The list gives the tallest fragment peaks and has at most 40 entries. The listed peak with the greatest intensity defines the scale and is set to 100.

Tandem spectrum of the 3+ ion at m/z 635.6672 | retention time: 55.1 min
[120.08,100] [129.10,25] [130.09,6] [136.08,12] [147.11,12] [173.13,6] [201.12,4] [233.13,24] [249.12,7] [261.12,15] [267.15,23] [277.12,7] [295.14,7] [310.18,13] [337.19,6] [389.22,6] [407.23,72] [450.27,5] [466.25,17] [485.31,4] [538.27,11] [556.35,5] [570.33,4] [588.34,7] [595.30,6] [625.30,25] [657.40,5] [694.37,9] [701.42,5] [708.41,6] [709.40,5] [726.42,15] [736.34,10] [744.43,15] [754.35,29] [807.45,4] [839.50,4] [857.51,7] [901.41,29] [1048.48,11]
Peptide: KRISATSIFFESMPYK
How sure: secure, 99%
Alternative assignments: none found
PTMs: none
Precursor mass error: -3.6 ppm
Protein: Serine hydroxymethyltransferase, mitochondrial (SHMT2, P34897)
Residues: 181-196
Protein's organism: Homo sapiens
Residues whose order the peaks leave open: K1-I8
Ions assigned: immonium F = 120.08, y1-18 = 129.10, y1-17 = 130.09, immonium Y = 136.08, y1 = 147.11, int(IS-28) = 173.13, int(IS) = 201.12, int(FE-28) = 249.12, y4-17^2 = 261.12, int(FF-28) = 267.15, int(FE) = 277.12, int(FF) = 295.14, y2 = 310.18, y3-18 = 389.22, y3 = 407.23, y4 = 538.27, y5 = 625.30, y6-18 = 736.34, y6 = 754.35, y7 = 901.41, y8 = 1048.48

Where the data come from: The biological source of the sample is Homo sapiens. The method of fragmentation was HCD.